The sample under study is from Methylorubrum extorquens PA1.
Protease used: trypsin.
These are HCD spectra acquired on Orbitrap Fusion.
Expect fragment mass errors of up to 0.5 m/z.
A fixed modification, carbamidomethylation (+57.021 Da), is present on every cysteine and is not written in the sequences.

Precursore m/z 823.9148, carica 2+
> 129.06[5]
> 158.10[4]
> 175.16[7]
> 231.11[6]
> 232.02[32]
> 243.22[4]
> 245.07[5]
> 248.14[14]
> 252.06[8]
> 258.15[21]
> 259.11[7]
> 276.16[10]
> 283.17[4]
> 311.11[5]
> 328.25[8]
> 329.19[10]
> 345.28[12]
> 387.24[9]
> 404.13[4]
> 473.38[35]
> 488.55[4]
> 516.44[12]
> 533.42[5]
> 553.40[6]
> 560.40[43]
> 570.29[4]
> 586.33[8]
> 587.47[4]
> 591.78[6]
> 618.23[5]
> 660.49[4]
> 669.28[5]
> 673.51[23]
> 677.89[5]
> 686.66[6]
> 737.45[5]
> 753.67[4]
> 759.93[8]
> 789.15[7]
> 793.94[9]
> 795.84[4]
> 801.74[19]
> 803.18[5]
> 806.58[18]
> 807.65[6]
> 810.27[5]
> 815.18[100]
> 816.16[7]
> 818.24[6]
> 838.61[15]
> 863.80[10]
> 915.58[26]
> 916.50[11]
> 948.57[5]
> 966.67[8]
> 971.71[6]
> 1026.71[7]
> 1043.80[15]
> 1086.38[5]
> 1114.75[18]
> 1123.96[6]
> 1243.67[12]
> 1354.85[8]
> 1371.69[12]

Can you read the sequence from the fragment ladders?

The precursor at m/z 823.9148, charge 2+, has a neutral mass of 1645.815 Da.

In the y series, reading runs from the C-terminus and begins at water plus a proton (19.018):
y1 175.16: +156.14 = R
y2 232.02: +56.86 = G
y3 345.28: +113.26 = L/I
y(n) 473.38: +128.10 = tentatively K/Q, or A + G, order unknown
y(n) 560.40: +87.02 = S
y(n) 673.51: +113.11 = L/I
y(n) 915.58: +242.07 = tentatively E + L/I, or K/Q + N, order unknown
y(n) 1043.80: +128.22 = K/Q
y(n) 1114.75: +70.95 = A
y(n) 1243.67: +128.92 = E
y(n) 1371.69: +128.02 = K/Q
Mass difference, last y ion to MH+: 275.13 = tentatively C(+57.02) + D, or F + K/Q, or K/Q + M(+15.99), order unknown

b ions in order from the N-terminus, measured from a proton (1.007):
b2 276.16: +275.15 = tentatively C(+57.02) + D, or F + K/Q, or K/Q + M(+15.99), order unknown
b3 404.13: +127.97 = K/Q
b4 533.42: +129.29 = E

Result: {275.15}(K/Q)EA(K/Q){242.07}LS{128.10}LGR, incomplete where a mass is shown. L is written for L/I.

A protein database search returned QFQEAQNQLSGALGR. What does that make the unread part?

- QF: calculated 275.127, observed 275.15
- NQ: calculated 242.102, observed 242.07
- GA: calculated 128.059, observed 128.10
Total: 1645.817 Da calculated, 1645.815 Da from the precursor.

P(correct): 99%
Labelled peaks: 175.16: y1; 232.02: y2; 345.28: y3; 473.38: y5; 560.40: y6; 673.51: y7; 915.58: y9; 1043.80: y10; 1114.75: y11; 1243.67: y12; 1371.69: y13; 686.66: y13²⁺; 759.93: y14²⁺; 276.16: b2; 404.13: b3; 533.42: b4; 158.10: y1-NH3; 258.15: b2-H2O; 387.24: b3-NH3; 586.33: b5-H2O; 248.14: a2; 815.18: prec-H2O²⁺; 916.50: y9+i